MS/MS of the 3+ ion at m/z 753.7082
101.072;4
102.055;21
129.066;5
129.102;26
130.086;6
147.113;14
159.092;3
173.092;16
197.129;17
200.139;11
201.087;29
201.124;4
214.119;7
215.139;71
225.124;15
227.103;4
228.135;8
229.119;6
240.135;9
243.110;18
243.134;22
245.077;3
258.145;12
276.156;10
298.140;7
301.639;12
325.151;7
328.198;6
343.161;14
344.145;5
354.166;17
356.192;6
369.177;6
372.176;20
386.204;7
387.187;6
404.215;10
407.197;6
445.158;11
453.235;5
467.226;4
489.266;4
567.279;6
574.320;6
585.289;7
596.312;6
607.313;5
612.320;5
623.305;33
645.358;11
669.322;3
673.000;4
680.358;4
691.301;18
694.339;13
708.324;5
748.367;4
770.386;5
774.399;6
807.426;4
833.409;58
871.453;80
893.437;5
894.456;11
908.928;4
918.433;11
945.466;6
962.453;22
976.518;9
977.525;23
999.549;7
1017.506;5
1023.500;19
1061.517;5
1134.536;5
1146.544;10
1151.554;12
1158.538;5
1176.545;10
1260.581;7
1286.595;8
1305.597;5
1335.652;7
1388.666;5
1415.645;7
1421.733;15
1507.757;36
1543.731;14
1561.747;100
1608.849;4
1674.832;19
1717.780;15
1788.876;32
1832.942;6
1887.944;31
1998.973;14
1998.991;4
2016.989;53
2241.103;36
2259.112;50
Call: EIEVNIPEGQEKPEAAVQEK with a sodium ion in place of a proton (+21.982 Da) (unlocalised) - 90%
Marked peaks: 101.072 is immonium Q, 102.055 is a1, 129.102 is y1-H2O, 130.086 is y1-NH3, 147.113 is y1, 173.092 is int(EA-CO), 200.139 is int(NI-CO), 201.087 is int(EA), 201.124 is int(EV-CO), 214.119 is int(VN), 215.139 is a2, 225.124 is b2-H2O, 227.103 is int(PE), 228.135 is int(NI), 229.119 is int(EV), 243.134 is b2, 258.145 is y2-H2O, 276.156 is y2, 298.140 is int(PEA), 325.151 is int(EVN-H2O), 343.161 is int(EVN), 354.166 is b3-H2O, 369.177 is int(PEAA), 372.176 is b3, 386.204 is y3-H2O, 387.187 is y3-NH3, 404.215 is y3, 453.235 is b4-H2O, 567.279 is b5-H2O, 574.320 is y5, 585.289 is b5, 645.358 is y6, 673.000 is y18³⁺, 680.358 is b6-H2O, 691.301 is int(PE[+21.9819]GQEK), 774.399 is y7, 871.453 is y8, 999.549 is y9, 1260.581 is b11, 1388.666 is b12, 1543.731 is y14-H2O, 1561.747 is y14, 1674.832 is y15, 1788.876 is y16, 1887.944 is y17, 1998.973 is y18-H2O, 2016.989 is y18, 2259.112 is precursor

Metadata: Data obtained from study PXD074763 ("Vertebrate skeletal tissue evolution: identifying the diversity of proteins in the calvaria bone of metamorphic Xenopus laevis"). Material from Xenopus laevis was analysed. Recorded for this sample: material: calvaria bone (frontoparietal); time: stage NF60 (metamorphic tadpole). Enzyme used for proteolysis: trypsin. The spectra were recorded on Q Exactive HF-X. Processing: isotope clusters collapsed and converted to charge 1; other peaks left as measured.